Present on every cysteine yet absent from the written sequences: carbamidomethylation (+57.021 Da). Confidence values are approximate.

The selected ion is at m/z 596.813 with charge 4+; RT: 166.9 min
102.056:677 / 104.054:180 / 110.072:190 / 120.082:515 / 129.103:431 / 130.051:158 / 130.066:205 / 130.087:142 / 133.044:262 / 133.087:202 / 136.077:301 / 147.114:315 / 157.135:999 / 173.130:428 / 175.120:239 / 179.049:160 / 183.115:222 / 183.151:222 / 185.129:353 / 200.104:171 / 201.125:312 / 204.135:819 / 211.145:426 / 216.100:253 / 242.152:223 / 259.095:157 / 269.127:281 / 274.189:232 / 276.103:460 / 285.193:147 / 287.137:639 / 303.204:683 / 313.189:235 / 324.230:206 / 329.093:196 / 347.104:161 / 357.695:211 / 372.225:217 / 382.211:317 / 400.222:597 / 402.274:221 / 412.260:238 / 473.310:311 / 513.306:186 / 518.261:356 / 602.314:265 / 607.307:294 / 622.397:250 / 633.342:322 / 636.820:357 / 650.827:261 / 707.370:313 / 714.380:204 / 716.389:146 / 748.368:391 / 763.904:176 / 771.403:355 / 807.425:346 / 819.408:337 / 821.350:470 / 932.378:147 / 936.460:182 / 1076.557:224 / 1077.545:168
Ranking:
1. ISAGAIEESILSHGTVADCAVVGK, probability 99%
Mods: only the fixed ones
Calculated mass: 2383.2053 Da
Bonds covered: 17 of 23
Source protein: Acyl-CoA synthetase short-chain family member 3, mitochondrial (ACSS3, Q9H6R3)
Location: 566-589
Protein's organism: Homo sapiens
Neutral mass: 2383.223 Da
Order not fixed by the main ion series: I1-S2, A3-A5, G14-V16
Fragment matches: immonium E 102.056, immonium H 110.072, y1-H2O 129.103, y1-NH3 130.087, immonium C(cam) 133.044, y1 147.114, int(AI-CO) 157.135, a2 173.130, b2-H2O 183.115, int(AI) 185.129, int(AGA) 200.104, b2 201.125, y2 204.135, int(SAG) 216.100, int(GAI) 242.152, int(EE) 259.095, y3-H2O 285.193, int(SAGA) 287.137, y3 303.204, int(AGAI) 313.189, int(ADC) 347.104, a5 372.225, b5-H2O 382.211, b5 400.222, y4 402.274, y5 473.310, b6 513.306, y12^2 607.307, y6 633.342, y13^2 650.827, y14^2 707.370, y7 748.368, y15^2 763.904, y16^2 807.425, y8 819.408, y18^2 936.460, y11 1076.557

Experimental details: Sample source (organism): Homo sapiens. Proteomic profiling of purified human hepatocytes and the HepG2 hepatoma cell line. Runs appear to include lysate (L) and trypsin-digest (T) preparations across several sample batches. Recorded for this sample: method: Q Exactive, LC-MS/MS. The sample was digested using trypsin. Fragmentation | HCD.